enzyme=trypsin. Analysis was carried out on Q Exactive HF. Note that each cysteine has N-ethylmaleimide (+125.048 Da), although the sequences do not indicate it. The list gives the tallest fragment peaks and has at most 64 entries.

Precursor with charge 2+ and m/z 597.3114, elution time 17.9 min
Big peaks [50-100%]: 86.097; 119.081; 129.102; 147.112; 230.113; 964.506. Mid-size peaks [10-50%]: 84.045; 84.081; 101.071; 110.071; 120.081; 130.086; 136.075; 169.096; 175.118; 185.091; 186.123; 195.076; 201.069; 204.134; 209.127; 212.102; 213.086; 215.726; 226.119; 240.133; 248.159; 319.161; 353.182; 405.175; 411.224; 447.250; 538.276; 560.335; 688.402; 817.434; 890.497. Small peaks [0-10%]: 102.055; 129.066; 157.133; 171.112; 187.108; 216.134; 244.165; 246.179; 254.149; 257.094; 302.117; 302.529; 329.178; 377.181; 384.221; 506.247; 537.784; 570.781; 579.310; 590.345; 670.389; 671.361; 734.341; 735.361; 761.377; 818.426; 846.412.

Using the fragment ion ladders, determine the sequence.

Precursor m/z = 597.3114, charge = 2+, neutral mass = 1192.608 Da.

The y series is read from the C-terminus and starts from water plus a proton (19.018):
y1 147.112: +128.094 = K
y2 204.134: +57.022 = G
y3 319.161: +115.027 = D
y4 447.250: +128.089 = K
y5 560.335: +113.085 = L/I
y6 688.402: +128.067 = Q
y7 817.434: +129.032 = E
y8 964.506: +147.072 = F
From the last y ion to the intact peptide (MH+): 229.11 = perhaps Q + T (order unknown)

b ladder, read from the N-terminal end, beginning with a proton (1.007):
b2 230.113: +229.106 = perhaps Q + T (order unknown)
b3 377.181: +147.068 = F

Result: {229.106}FEQLKDGK, incomplete where a mass is shown. I and L are not distinguished.

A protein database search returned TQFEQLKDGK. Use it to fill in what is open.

The gap of 229.106 is TQ, calculated 229.106.
Whole peptide: calculated 1192.609 Da, measured 1192.608.

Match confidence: high, 99%
Peaks accounted for: 84.045 [imm. E-H2O]; 84.081 [imm. K-NH3]; 86.097 [imm. L/I]; 101.071 [imm. Q]; 102.055 [imm. E]; 120.081 [imm. F]; 129.102 [y1-H2O]; 130.086 [y1-NH3]; 147.112 [y1]; 186.123 [y2-H2O]; 187.108 [y2-NH3]; 204.134 [y2]; 212.102 [b2-H2O]; 213.086 [b2-NH3]; 230.113 [b2]; 319.161 [y3]; 377.181 [b3]; 405.175 [QFE internal]; 447.250 [y4]; 537.784 [y9-H2O++]; 538.276 [y9-NH3++]; 560.335 [y5]; 670.389 [y6-H2O]; 688.402 [y6]; 817.434 [y7]; 964.506 [y8]